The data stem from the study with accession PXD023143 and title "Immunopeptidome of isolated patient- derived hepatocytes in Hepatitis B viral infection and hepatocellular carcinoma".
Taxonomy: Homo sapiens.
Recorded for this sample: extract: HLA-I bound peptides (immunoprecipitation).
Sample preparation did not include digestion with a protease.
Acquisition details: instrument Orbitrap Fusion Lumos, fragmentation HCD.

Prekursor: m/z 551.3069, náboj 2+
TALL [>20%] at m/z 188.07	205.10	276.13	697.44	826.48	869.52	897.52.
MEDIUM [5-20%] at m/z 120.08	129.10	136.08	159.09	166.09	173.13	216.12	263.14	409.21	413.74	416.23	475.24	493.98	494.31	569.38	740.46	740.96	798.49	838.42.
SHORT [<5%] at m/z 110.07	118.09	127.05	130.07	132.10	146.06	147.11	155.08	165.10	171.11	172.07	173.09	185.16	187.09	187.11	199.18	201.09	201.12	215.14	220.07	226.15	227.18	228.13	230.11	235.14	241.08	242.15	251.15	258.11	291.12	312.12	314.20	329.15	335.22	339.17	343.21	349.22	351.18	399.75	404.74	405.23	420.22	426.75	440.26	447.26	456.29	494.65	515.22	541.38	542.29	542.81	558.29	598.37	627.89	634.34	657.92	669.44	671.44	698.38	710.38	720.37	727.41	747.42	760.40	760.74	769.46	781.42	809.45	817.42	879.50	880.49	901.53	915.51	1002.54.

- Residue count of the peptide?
  It contains 9 residues.

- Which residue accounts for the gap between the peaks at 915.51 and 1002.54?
  They sit 87.03 apart, and that matches serine (S) (residue mass 87.03).

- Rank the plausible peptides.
  VSRILQEAW
Reliability: 99%
Alternatives: none in contention

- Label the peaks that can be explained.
  205.10 is y1; 276.13 is y2; 915.51 is y7; 1002.54 is y8; 187.11 is b2; 343.21 is b3; 456.29 is b4; 569.38 is b5; 697.44 is b6; 349.22 is b6++; 826.48 is b7; 413.74 is b7++; 897.52 is b8; 187.09 is y1-H2O; 515.22 is y4-H2O; 809.45 is b7-NH3; 404.74 is b7-H2O++; 405.23 is b7-NH3++; 879.50 is b8-H2O; 880.49 is b8-NH3; 440.26 is b8-H2O++; 541.38 is a5; 669.44 is a6; 798.49 is a7; 869.52 is a8; 173.09 is EA-CO internal; 199.18 is IL-CO internal; 201.09 is EA internal; 227.18 is IL internal; 230.11 is QE-CO internal; 242.15 is LQ internal; 258.11 is QE internal; 329.15 is QEA internal; 159.09 is imm. W